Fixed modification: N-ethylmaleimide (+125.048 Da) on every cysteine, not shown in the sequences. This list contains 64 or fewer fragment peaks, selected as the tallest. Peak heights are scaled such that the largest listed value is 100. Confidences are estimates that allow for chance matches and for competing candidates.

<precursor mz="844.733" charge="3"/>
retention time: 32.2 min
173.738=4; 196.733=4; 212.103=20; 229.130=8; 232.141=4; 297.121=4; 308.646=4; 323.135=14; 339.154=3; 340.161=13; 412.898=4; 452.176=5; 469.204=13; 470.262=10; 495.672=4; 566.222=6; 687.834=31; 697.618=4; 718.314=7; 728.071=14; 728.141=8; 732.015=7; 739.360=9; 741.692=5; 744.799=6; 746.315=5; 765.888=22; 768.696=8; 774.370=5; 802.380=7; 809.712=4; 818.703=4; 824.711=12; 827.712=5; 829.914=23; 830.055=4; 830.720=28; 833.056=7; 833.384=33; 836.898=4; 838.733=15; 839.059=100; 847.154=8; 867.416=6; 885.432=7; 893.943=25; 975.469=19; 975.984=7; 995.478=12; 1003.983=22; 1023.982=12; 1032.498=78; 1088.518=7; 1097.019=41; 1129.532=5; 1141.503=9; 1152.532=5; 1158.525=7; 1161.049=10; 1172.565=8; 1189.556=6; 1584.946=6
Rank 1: [Delta:H(2)C(2)]-QGQEGGYQQRPPGQQQGGHQQGR 0.85
Matched intensity: 73% | Cleavages seen: 14 of 22 | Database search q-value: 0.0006 | Organism: Drosophila melanogaster | Precursor neutral mass: 2531.177 Da | Stretches of unproven order: P11-Q14, G17-Q21, G22-R23
What each peak is:
ion	m/z
p-17^3+	839.059
y_19^2+	1032.498
y_20^2+	1097.019
b_15^2+	833.384
y_13^2+	687.834
y_16^2+	893.943
y_15^2+	829.914
y_14^2+	765.888
y_18^2+	1003.983
b_2	212.103
y_17^2+	975.469
p-18^3+	838.733
b_3-17	323.135
b_3	340.161
b_4	469.204
y_9	995.478
y_19-17^2+	1023.982
y_21^2+	1161.049
y_7	739.360
b_10-17	1141.503
a_7	718.314
b_10	1158.525
y_16-17^2+	885.432
y_22^2+	1189.556
b_6-17	566.222
y_8	867.416
y_21^3+	774.370
y_21-17^2+	1152.532
b_4-17	452.176
b_7	746.315
y_2	232.141

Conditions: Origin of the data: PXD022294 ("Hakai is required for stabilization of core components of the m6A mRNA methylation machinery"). Species sampled: Drosophila melanogaster. The sample: strain: S2R+; material: cells; genotype: control knockdown (lacZ dsRNA). Digested with trypsin. Instrument: Q Exactive Plus (fragmentation by HCD).